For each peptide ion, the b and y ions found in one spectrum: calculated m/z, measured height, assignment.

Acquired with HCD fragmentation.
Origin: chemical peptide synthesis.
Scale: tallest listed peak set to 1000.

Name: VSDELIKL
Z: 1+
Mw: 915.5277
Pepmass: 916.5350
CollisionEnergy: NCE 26
mzs: [260.197,302.135,373.281,431.177,486.365,544.261,615.408,657.345,730.435,785.440]
intensities: [340,60,220,250,140,1000,160,660,70,110]
label: ["y2","b3","y3","b4","y4","b5","y5","b6","y6","b7"]

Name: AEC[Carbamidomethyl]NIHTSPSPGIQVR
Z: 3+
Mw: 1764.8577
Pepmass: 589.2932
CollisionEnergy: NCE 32
mzs: [175.119,201.087,274.187,335.206,361.118,363.155,378.722,402.246,413.679,427.248,457.195,475.161,515.330,549.238,572.352,588.245,589.817,626.275,646.359,669.404,703.381,725.304,756.436,783.396,826.351,847.918,853.489,913.383,940.521,1041.569,1097.468,1178.628]
intensities: [70,290,40,700,40,10,20,120,20,60,20,20,90,10,380,30,150,80,20,1000,50,50,150,360,50,40,340,100,160,160,50,60]
label: ["y1","b2","y2","y6²⁺","b3","b6²⁺","y7²⁺","y3","b7²⁺","y8²⁺","b8²⁺","b4","y4","b10²⁺","y5","b5","y11²⁺","b12²⁺","y12²⁺","y6","y13²⁺","b6","y7","y14²⁺","b7","y15²⁺","y8","b8","y9","y10","b10","y11"]

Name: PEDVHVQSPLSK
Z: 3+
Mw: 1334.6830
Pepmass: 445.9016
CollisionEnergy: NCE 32
mzs: [147.113,222.644,227.103,234.145,266.160,289.632,339.166,342.130,347.229,403.196,441.198,444.282,446.712,448.253,495.238,497.788,531.314,551.780,555.301,578.257,619.822,659.372,677.325,758.441,805.384,892.416,895.500,994.568,1102.553]
intensities: [730,30,300,1000,20,710,90,520,120,350,370,700,760,630,290,240,500,30,180,670,380,420,200,440,80,210,110,120,20]
label: ["y1","y4²⁺","b2","y2","y5²⁺","b5²⁺","b6²⁺","b3","y3","b7²⁺","b4","y4","b8²⁺","y8²⁺","b9²⁺","y9²⁺","y5","b10²⁺","y10²⁺","b5","y11²⁺","y6","b6","y7","b7","b8","y8","y9","b10"]